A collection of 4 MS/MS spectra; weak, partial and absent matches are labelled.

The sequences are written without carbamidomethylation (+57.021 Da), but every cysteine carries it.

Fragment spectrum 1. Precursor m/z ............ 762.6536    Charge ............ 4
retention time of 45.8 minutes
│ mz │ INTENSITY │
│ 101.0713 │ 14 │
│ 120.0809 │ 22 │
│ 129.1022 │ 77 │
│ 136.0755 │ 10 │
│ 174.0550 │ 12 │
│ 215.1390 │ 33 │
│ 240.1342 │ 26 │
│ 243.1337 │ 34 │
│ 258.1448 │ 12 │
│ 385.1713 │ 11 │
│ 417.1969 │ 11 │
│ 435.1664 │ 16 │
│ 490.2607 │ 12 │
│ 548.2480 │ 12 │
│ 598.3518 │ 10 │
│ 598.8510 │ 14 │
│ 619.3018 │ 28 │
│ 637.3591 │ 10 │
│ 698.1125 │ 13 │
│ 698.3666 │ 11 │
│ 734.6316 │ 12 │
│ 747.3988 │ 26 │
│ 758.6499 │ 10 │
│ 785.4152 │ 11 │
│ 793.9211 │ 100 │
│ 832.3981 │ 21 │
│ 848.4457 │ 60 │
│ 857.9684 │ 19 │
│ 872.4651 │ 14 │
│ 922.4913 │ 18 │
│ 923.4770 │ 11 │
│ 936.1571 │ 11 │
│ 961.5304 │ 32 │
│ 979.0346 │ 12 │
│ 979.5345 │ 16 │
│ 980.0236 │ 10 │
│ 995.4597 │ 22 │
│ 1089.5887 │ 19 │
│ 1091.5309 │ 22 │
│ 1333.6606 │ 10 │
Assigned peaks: y4 at 490.2607, y5 +E at 619.3018, y6 +K at 747.3988, y7 +T at 848.4457, y8 +I at 961.5304, y9 +Q at 1089.5887, y11++ +AL at 637.3591, y14++ +PTD at 793.9211, y15++ +K at 857.9684, y16++ +E at 922.4913, y17++ +I at 979.0346, y23+++ at 872.4651, b2 +IE at 243.1337, b9 at 1091.5309, b11 +IE at 1333.6606, y14-NH3++ at 785.4152, a2 at 215.1390, internal EK-H2O at 240.1342, internal EK at 258.1448, internal PTDA at 385.1713, immonium Q at 101.0713, y17++ isotope at 979.5345
Likeliest peptide: IEW[+3.9949]SKNETVIEKPTDALQITKEEVSR
Reliability: favoured

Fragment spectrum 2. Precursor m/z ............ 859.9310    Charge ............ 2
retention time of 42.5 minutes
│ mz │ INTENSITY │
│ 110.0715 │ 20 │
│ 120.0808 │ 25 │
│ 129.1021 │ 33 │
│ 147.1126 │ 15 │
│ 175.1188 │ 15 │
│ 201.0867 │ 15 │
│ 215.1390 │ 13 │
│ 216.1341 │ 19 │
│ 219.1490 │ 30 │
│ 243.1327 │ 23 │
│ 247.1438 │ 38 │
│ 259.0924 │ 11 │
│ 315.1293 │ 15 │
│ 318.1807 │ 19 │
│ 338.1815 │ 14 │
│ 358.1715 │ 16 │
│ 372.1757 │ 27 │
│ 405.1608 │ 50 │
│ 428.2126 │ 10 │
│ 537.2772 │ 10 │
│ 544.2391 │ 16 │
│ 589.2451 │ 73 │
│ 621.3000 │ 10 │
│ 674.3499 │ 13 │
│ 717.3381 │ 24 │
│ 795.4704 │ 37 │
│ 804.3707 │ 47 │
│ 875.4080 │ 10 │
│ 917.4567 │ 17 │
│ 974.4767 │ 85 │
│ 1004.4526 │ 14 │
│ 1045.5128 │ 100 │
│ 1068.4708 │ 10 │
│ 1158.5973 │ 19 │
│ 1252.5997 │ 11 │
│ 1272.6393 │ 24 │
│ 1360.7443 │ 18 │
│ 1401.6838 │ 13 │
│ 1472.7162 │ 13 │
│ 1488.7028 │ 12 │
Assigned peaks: y4 at 405.1608, y6 +PS at 589.2451, y7 +K at 717.3381, y8 +S at 804.3707, y9 +L at 917.4567, y10 +G at 974.4767, y11 +A at 1045.5128, y12 +L at 1158.5973, y13 +N at 1272.6393, y14 +E at 1401.6838, y15 +A at 1472.7162, b2 +VF at 247.1438, b3 +A at 318.1807, b6 +ENL at 674.3499, b5-NH3 at 544.2391, a2 at 219.1490, internal AE at 201.0867, internal SK at 216.1341, internal AEN at 315.1293, internal AENL at 428.2126, immonium F at 120.0808
Likeliest peptide: VFAENLAGLSKPSPSSD
Reliability: secure

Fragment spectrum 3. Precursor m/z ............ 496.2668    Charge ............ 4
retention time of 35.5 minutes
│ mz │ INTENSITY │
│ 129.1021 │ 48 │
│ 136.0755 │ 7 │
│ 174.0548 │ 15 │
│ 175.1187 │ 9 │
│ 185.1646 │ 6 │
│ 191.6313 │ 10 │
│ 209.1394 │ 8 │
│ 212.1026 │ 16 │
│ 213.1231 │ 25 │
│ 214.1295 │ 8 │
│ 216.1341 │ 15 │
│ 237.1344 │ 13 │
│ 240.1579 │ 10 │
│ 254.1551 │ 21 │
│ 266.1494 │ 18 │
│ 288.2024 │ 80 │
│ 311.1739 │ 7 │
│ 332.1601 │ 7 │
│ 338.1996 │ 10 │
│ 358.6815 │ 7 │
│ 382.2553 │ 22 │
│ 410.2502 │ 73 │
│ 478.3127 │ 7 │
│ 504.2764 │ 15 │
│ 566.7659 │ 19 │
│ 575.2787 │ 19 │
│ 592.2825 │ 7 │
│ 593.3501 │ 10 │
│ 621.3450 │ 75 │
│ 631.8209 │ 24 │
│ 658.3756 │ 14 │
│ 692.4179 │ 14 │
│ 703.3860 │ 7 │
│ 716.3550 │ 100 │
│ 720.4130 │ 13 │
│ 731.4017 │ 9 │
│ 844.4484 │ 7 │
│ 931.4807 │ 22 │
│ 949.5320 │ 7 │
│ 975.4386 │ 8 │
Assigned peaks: y1 +R at 175.1187, y2 +L at 288.2024, y4 +TD at 504.2764, y6 +PD at 716.3550, y6++ at 358.6815, y7 +K at 844.4484, y8 +S at 931.4807, y9++ +W[+31.9898] at 575.2787, y10++ +L at 631.8209, b2 +GR at 214.1295, b4 +PV at 410.2502, b5++ +P at 254.1551, b6 +N at 621.3450, b6++ at 311.1739, b7 +V at 720.4130, y9-NH3++ at 566.7659, b7-NH3 at 703.3860, a4 at 382.2553, a6 at 593.3501, a7 at 692.4179, internal PN at 212.1026, internal SK at 216.1341, internal LW[+31.9898] at 332.1601
Likeliest peptide: GRPVPNVLW[+31.9898]SKPDTDLR
Reliability: probable

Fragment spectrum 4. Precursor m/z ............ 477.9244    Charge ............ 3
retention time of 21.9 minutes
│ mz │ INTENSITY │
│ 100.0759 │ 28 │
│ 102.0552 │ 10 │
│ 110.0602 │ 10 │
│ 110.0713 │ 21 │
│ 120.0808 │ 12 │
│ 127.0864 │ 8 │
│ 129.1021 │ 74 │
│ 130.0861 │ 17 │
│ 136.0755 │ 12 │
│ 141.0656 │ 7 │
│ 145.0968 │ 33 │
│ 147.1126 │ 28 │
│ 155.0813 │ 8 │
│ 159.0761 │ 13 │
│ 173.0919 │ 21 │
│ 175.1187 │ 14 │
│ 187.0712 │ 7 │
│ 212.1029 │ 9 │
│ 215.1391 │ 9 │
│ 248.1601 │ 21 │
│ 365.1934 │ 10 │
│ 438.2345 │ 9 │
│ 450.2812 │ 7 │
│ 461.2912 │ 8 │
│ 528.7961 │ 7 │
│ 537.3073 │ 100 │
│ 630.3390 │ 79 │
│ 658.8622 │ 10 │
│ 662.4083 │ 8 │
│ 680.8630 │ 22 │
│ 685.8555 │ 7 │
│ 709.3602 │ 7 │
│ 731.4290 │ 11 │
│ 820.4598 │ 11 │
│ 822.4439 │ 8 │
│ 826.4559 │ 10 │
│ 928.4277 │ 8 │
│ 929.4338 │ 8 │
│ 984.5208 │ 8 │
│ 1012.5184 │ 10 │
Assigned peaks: y1 +K at 147.1126, y2 +T at 248.1601, y3 +W[+3.9949] at 438.2345, y7 at 820.4598, y9++ +PR at 537.3073, y11++ +GE at 630.3390, y12++ +T at 680.8630, b2 +AT at 173.0919, b7 at 709.3602, y1-H2O at 129.1021, y1-NH3 at 130.0861, y9-NH3++ at 528.7961, b2-H2O at 155.0813, b3-H2O at 212.1029, a2 at 145.0968, internal TG-H2O at 141.0656, internal TG at 159.0761, internal GE at 187.0712, immonium E at 102.0552
Likeliest peptide: ATGEPRPTAIW[+3.9949]TK
Reliability: probable

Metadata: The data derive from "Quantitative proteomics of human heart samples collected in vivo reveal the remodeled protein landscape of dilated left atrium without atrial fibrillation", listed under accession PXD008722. Sample organism: Homo sapiens. The sample was digested using trypsin. Instrument: Q Exactive, HCD.